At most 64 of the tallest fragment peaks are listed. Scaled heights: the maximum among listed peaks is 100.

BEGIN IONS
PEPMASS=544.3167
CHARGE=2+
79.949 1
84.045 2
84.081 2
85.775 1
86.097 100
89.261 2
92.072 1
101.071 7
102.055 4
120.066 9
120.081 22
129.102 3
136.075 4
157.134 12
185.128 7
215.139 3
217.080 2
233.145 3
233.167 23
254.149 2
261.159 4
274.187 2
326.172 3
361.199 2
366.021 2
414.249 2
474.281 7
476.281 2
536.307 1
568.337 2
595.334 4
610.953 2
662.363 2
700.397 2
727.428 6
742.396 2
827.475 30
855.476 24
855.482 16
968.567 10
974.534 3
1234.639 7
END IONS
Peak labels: [(84.045, "immonium Q-NH3"), (86.097, "immonium L/I"), (101.071, "immonium Q"), (102.055, "y1-H2O+"), (120.066, "y1+"), (120.081, "immonium F"), (215.139, "y2-H2O+"), (233.167, "a2+"), (254.149, "internal PGV"), (261.159, "b2+"), (361.199, "internal FGR"), (474.281, "b4+"), (476.281, "b9-NH3++"), (727.428, "b7+"), (827.475, "y8+"), (855.482, "b8+"), (968.567, "b9+"), (974.534, "y9+")]
Hits:
1. IFGRPGVQLT (99%)
Modifications: none
Chemical formula: C50H82N14O13
Calculated mass: 1086.6186 Da
Precursor mass error: +0.2 ppm
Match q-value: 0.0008
Source protein: Lethal giant larvae homologue 2 domain-containing protein (NEMVEDRAFT_v1g85009, A7RKR7)
Protein positions: 63-72
Order not shown by the fragments: G3-R4, P5-V7

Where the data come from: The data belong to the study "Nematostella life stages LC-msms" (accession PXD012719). Origin (species): Nematostella vectensis. Proteins were cut into peptides with trypsin. The peptides were measured on Q Exactive. Peaks come from MaxQuant's processed lists, in which most multiply charged fragments are given as 1+.